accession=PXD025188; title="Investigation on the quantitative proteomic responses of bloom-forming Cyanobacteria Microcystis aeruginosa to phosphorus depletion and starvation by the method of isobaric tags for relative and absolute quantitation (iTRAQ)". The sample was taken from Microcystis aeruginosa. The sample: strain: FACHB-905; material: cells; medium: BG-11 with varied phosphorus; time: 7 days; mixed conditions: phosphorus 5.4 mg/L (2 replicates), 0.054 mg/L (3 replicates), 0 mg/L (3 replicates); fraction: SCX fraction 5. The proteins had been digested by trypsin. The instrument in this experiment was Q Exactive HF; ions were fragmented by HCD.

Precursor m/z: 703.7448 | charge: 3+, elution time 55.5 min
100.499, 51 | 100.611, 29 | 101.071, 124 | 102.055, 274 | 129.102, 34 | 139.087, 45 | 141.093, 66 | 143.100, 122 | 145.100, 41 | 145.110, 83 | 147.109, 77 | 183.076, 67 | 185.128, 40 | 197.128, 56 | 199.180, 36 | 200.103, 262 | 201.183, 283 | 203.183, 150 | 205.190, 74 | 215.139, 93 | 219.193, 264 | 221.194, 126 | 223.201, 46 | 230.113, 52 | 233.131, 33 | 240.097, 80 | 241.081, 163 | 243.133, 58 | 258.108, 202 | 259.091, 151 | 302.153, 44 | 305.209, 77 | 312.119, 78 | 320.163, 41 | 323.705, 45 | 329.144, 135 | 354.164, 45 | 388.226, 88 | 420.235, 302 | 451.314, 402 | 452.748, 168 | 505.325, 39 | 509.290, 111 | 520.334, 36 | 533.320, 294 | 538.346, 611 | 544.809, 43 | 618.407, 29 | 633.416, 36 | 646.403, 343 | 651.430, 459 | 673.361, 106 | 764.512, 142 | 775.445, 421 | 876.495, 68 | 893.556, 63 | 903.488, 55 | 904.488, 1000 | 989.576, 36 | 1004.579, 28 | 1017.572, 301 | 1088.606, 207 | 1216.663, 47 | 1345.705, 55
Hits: {"(+304.21)-DLLEEIAQEILSK(+304.21)": "99%"}
Error: -3.0 ppm
Matched intensity: 73%
Bonds covered: 12 of 12
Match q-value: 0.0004
Identified fragments: 101.07 = Q immonium, 102.06 = E immonium, 185.13 = int IA, 200.10 = int AQ, 215.14 = int LE-CO, 230.11 = int QE-CO, 240.10 = int QE-H2O, 241.08 = int EE-H2O, 243.13 = int LE, 258.11 = int QE, 259.09 = int EE, 305.21 = whole tag, 329.14 = int AQE, 420.24 = b1, 451.31 = y1, 505.33 = a2, 520.33 = y2-H2O, 533.32 = b2, 538.35 = y2, 618.41 = a3, 633.42 = y3-H2O, 646.40 = b3, 651.43 = y3, 764.51 = y4, 775.45 = b4, 876.50 = a5, 893.56 = y5, 904.49 = b5, 989.58 = a6, 1004.58 = y6-NH3, 1017.57 = b6, 1088.61 = b7, 1216.66 = b8, 1345.71 = b9